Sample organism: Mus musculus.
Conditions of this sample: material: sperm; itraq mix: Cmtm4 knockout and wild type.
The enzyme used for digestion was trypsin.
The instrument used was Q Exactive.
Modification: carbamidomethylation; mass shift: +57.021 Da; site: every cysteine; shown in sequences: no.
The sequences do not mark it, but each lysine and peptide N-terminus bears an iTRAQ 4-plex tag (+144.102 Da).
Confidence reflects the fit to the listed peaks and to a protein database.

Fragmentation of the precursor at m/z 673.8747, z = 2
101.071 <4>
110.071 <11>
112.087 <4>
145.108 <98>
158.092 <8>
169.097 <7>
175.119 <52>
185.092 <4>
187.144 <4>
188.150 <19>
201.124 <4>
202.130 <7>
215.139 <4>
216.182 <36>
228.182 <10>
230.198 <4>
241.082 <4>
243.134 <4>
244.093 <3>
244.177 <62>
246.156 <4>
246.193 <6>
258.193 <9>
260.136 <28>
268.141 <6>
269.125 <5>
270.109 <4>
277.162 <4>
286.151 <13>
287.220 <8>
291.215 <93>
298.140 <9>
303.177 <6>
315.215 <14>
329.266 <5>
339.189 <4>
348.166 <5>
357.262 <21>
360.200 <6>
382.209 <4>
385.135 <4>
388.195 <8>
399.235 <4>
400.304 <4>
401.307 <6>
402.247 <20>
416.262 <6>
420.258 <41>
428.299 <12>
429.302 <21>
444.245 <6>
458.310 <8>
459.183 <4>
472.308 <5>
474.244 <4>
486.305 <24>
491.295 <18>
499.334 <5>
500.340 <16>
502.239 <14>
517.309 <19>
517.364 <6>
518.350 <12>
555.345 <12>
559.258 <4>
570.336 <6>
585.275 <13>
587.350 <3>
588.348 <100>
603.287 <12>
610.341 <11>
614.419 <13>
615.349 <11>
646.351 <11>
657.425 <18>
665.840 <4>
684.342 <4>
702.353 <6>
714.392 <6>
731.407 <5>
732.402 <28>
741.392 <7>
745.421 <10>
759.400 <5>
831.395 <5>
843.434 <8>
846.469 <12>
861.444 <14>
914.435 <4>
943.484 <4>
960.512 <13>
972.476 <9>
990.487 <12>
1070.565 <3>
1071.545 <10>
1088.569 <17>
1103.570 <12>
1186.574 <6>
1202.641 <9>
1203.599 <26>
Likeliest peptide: VIEEGSPAEK, 99%
PTMs: only the fixed ones | Molecular formula: C53[13C]6H99N13[15N]2O20 | Precursor mass error: +1.2 ppm | Explained intensity: 52% | Backbone bonds with an ion: 8 of 9 | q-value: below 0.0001 | From protein: Na(+)/H(+) exchange regulatory cofactor NHE-RF3 (Pdzk1, Q9JIL4) | Taxon: Mus musculus | Neutral mass: 1345.735 Da | Order not fixed by the main ion series: G5-S6
Marked peaks:
588.348: y4
145.108: whole tag
291.215: y1
244.177: b1
420.258: y2
216.182: a1
732.402: y6
486.305: b3
357.262: b2
402.247: y2-18
491.295: y3
861.444: y7
990.487: y8
1103.570: y9
615.349: b4
298.140: int PAE
972.476: y8-18
458.310: a3
843.434: y7-18
169.097: int PA
741.392: b6-18
570.336: y4-18
714.392: y6-18
759.400: b6
731.407: a6
329.266: a2
215.139: int IE-28
185.092: int SP
243.134: int IE
587.350: a4